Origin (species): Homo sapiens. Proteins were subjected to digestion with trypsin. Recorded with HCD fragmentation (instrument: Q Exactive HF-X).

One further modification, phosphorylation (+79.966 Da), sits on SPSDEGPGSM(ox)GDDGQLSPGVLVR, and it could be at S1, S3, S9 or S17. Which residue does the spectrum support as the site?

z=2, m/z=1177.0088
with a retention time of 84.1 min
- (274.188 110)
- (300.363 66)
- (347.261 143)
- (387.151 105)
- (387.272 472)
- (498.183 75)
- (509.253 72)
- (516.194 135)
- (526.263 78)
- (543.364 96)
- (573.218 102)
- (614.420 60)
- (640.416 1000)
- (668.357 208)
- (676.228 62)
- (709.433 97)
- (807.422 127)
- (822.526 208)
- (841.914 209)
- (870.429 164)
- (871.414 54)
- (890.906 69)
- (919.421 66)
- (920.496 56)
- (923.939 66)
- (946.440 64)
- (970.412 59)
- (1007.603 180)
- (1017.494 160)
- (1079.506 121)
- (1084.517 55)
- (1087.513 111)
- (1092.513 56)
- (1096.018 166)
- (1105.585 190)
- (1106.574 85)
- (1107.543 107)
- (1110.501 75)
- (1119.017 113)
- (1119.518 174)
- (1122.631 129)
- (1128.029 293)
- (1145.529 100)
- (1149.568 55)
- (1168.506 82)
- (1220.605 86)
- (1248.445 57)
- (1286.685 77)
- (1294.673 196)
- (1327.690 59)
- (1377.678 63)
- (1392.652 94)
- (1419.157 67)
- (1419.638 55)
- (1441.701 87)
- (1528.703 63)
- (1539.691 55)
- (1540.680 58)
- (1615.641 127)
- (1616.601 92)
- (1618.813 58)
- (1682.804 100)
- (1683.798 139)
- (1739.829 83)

The modified site is S17, giving SPSDEGPGSM(ox)GDDGQLS(ph)PGVLVR. Supporting ion data: y7 at 807.422, y10 at 1105.585 and y13 at 1392.652. Fit: S17, not S9. It is S17, and not S3, that fits b5 at 516.194, y7 at 807.422 and y10 at 1105.585. Fits S17, not S1: b5 at 516.194, y7 at 807.422 and y10 at 1105.585.

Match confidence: 99%
Annotated peaks: 274.19 (y2) | 387.15 (b4) | 387.27 (y3) | 498.18 (b5-H2O) | 516.19 (b5) | 543.36 (y5) | 573.22 (b6) | 640.42 (y6) | 709.43 (y7-H3PO4) | 807.42 (y7) | 822.53 (y8-H3PO4) | 841.91 (y17-H3PO4²⁺) | 870.43 (y18-H3PO4²⁺) | 890.91 (y17²⁺) | 919.42 (y18²⁺) | 920.50 (y8) | 1007.60 (y10-H3PO4) | 1084.52 (y22-H3PO4²⁺) | 1105.59 (y10) | 1122.63 (y11-H3PO4) | 1128.03 (precursor-H3PO4²⁺) | 1168.51 (precursor-NH3²⁺) | 1220.61 (y11) | 1248.45 (b13) | 1294.67 (y13-H3PO4) | 1392.65 (y13) | 1441.70 (y14-H3PO4) | 1539.69 (y14) | 1615.64 (b17-H3PO4) | 1682.80 (y17-H3PO4) | 1683.80 (y17-H3PO4 13C) | 1739.83 (y18-H3PO4)